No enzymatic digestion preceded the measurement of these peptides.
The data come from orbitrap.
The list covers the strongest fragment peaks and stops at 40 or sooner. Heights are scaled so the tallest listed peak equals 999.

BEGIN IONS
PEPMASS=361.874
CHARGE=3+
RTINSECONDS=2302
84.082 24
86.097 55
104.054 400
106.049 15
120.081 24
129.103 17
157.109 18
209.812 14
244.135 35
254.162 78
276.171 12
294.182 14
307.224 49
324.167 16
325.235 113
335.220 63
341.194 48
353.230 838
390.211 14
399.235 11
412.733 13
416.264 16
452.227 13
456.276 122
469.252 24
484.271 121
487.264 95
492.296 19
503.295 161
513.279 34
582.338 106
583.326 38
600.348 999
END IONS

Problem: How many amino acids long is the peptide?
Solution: Its length is 9 residues.

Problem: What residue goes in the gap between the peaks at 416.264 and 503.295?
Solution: A residue mass of 87.032, that of serine (S), matches the observed gap of 87.031.

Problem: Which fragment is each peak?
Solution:
ion	m/z
y5	600.35
b3	353.23
imm(M)	104.05
y4	503.30
a4	456.28
b4	484.27
a3	325.24
y5-H2O	582.34
b2	254.16
b3-H2O	335.22
imm(L/I)	86.10
internal PSR	341.19
y5-NH3	583.33
internal PSRQ	469.25
y3	416.26
b7²⁺	412.73
y3-NH3	399.24

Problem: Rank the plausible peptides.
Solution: RPVMPSRQI (confidence 0.99)